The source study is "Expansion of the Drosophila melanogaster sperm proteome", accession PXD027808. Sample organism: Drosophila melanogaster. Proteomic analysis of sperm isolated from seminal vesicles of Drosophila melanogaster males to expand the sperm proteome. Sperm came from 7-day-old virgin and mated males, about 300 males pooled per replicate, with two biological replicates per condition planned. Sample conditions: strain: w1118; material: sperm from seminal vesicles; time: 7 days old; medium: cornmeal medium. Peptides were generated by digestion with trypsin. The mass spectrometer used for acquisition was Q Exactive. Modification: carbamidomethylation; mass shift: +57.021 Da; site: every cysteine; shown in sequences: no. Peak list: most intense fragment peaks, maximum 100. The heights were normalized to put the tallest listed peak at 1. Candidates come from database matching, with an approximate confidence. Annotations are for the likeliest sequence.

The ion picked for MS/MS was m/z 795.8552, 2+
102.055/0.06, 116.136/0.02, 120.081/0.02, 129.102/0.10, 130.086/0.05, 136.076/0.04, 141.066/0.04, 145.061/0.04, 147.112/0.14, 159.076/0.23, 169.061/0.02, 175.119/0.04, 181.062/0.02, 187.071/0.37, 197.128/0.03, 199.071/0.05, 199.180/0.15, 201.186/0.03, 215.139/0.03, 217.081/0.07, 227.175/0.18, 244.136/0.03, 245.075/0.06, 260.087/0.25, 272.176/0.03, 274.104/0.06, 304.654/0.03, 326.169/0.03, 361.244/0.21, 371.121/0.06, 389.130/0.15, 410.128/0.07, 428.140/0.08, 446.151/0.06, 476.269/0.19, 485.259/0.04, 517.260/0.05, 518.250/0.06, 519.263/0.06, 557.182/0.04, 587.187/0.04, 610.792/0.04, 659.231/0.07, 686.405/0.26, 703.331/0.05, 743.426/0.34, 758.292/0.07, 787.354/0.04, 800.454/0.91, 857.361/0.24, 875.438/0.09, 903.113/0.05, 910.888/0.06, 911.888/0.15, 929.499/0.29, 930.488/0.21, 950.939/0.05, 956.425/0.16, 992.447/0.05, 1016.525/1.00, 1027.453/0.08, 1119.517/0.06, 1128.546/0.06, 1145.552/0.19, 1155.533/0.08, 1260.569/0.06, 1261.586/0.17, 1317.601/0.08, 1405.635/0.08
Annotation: {"immonium E": 102.055, "y1-H2O": 129.102, "y1-NH3": 130.086, "internal SG": 145.061, "y1": 147.112, "a2": 159.076, "b2-H2O": 169.061, "b2": 187.071, "internal TL-H2O": 197.128, "internal ES-H2O": 199.071, "internal TL": 215.139, "internal ES": 217.081, "internal DE": 245.075, "internal SGD": 260.087, "b3": 274.104, "internal PLD": 326.169, "y3": 361.244, "internal ESGD": 389.130, "b5-H2O": 428.140, "b5": 446.151, "y4": 476.269, "b6-H2O": 557.182, "y6": 686.405, "y7": 743.426, "parent-NH3^2": 787.354, "y8": 800.454, "y9": 929.499, "y10": 1016.525, "y11-NH3": 1128.546, "y11": 1145.552, "y13": 1317.601}
Candidate: GESGDESEGGPLDTLK - 90%
Calculated mass: 1589.7057 Da
Matched intensity: 66%
Bonds covered: 11 of 15
Order not shown by the fragments: G1-E2, G4-D5, P11-L12, T14-L15